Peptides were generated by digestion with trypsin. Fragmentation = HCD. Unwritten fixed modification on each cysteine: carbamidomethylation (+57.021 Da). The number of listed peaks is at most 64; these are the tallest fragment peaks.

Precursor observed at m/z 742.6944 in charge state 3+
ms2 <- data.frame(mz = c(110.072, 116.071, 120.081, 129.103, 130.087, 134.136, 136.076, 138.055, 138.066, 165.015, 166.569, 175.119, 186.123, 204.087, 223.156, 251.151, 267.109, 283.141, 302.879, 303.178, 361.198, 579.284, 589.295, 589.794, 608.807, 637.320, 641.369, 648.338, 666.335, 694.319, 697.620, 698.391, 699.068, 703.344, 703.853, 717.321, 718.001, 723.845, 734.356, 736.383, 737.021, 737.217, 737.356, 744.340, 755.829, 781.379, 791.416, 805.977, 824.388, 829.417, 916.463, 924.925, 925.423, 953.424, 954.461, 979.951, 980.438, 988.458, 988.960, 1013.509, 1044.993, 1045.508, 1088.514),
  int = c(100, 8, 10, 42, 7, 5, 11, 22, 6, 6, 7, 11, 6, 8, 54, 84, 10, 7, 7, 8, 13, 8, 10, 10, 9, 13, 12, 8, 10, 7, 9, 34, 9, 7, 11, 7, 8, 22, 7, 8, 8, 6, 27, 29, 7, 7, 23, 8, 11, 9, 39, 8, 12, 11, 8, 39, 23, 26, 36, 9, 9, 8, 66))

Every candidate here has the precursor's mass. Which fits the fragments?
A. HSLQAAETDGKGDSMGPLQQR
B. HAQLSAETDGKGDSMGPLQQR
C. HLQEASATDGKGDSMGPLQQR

It is C, HLQEASATDGKGDSMGPLQQR. Matched fragment ions of the b and y series: 11 for A, 11 for B and 15 for C.

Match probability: 99%
Explained peaks: 110.072 Imm-H | 251.151 b2 | 1088.514 y10 | 223.156 a2 | 979.951 y19-NH3++ | 916.463 y8 | 988.960 y19++ isotope | 698.391 y6 | 737.356 b7 | 988.458 y19++ | 637.320 y12++ | 361.198 b3-H2O | 641.369 y5 | 175.119 y1 | 953.424 b9 | 824.388 y16++ | 1044.993 y20++ | 608.807 y11++ | 303.178 y2 | 579.284 b5 | 737.021 prec-NH3+++ | 755.829 b15-H2O++ | 186.123 int GK